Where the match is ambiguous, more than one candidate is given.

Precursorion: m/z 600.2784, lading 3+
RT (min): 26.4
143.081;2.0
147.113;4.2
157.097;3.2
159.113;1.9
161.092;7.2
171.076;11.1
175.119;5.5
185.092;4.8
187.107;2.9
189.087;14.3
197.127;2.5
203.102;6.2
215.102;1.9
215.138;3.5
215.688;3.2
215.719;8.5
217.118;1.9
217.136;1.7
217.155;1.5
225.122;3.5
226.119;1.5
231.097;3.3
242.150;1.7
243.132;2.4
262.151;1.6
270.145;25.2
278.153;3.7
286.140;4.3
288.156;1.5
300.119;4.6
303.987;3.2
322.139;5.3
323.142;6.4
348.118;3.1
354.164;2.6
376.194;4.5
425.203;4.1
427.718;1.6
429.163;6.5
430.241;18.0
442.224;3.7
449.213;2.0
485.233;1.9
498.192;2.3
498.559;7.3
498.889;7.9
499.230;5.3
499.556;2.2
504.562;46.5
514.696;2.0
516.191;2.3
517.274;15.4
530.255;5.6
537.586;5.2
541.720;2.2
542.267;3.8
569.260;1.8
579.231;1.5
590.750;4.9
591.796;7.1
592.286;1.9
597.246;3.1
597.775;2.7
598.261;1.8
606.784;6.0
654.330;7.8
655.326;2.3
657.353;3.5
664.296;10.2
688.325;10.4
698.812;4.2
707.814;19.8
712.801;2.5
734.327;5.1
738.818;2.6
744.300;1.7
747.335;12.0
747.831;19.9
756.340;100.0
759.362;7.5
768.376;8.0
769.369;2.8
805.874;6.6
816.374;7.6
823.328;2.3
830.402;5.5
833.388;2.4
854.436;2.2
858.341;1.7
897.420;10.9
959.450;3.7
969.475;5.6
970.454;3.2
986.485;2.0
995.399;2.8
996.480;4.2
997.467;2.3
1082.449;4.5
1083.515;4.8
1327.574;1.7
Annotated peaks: {"y1": 175.119, "y2": 262.151, "y4": 430.241, "y5": 517.274, "y6": 654.330, "y7": 768.376, "y8": 897.420, "y8^2": 449.213, "y9": 996.480, "y10": 1083.515, "y10^2": 542.267, "y11^2": 606.784, "y12^2": 664.296, "y13^2": 707.814, "y14^2": 756.340, "y14^3": 504.562, "y15^2": 805.874, "y15^3": 537.586, "b2": 189.087, "b3": 288.156, "y11-H2O^2": 597.775, "y13-H2O^2": 698.812, "y14-H2O^2": 747.335, "y14-NH3^2": 747.831, "b2-H2O": 171.076, "b3-H2O": 270.145, "b6-H2O": 569.260, "a2": 161.092, "int. PS-CO": 157.097, "int. SV-CO": 159.113, "int. PS": 185.092, "int. SV": 187.107, "int. VP": 197.127, "int. PSD": 300.119, "int. PSDE": 429.163, "int. PSDES": 516.191}
Best candidate: TSVPSDESVENHSPASR (secure, 99%)
Elemental formula: C72H115N23O31
Precursor mass error: +0.2 ppm
Bond coverage: 14 of 16
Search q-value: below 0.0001
Taxon: Bos taurus
Neutral mass: 1797.813 Da
Order not fixed by the main ion series: T1-S2, P14-A15

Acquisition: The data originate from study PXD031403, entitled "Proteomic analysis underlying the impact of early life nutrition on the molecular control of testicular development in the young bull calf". Sample from Bos taurus. Sample details: material: testes parenchyma. Digestion protease: trypsin. The mass spectrometer used was Q Exactive, with HCD as the fragmentation method.